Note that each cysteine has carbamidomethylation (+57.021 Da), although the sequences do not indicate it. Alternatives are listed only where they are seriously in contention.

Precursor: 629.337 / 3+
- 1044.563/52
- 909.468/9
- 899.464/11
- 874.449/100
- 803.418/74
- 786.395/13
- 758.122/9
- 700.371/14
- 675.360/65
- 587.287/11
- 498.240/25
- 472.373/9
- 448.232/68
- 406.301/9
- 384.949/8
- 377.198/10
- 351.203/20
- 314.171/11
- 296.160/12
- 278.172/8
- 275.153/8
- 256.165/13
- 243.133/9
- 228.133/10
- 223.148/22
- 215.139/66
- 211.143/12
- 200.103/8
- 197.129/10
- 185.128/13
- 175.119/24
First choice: ELAMAIAAAGLAQNLAAMR [firm]
Chemical formula: C80H140N24O24S2
Explained intensity: 82%
Cleavages seen: 11 of 18
Protein match: 3-hydroxy-3-methylglutaryl coenzyme A reductase (mvaA, A0A060HJ69)
Protein positions: 342-360
Organism: Nitrososphaera viennensis
Measured neutral mass: 1884.989 Da
Order not shown by the fragments: E1-L2, M4-A7, N14-L15, A17-M18
Peak identities:
y1 175.119
LA internal 185.128
AQ internal 200.103
a2 215.139
NL internal 228.133
b2 243.133
AIA internal 256.165
b3-H2O 296.160
b3 314.171
y3 377.198
y4 448.232
b5-H2O 498.240
y6 675.360
b7 700.371
y7-NH3 786.395
y7 803.418
y8 874.449
b10 899.464
y10 1044.563

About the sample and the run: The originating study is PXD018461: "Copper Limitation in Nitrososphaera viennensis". Species: Nitrososphaera viennensis EN76. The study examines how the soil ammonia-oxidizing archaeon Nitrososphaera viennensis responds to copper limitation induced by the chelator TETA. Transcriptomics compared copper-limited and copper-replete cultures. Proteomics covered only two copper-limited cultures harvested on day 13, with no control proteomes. Sample conditions: strain: EN76; material: cells; treatment: copper limitation (TETA chelator); time: 13 days; extract: TRIzol protein extract. Protease for the digest: trypsin. Source instrument: Q Exactive Plus. Processing: isotope clusters collapsed and converted to charge 1; other peaks left as measured.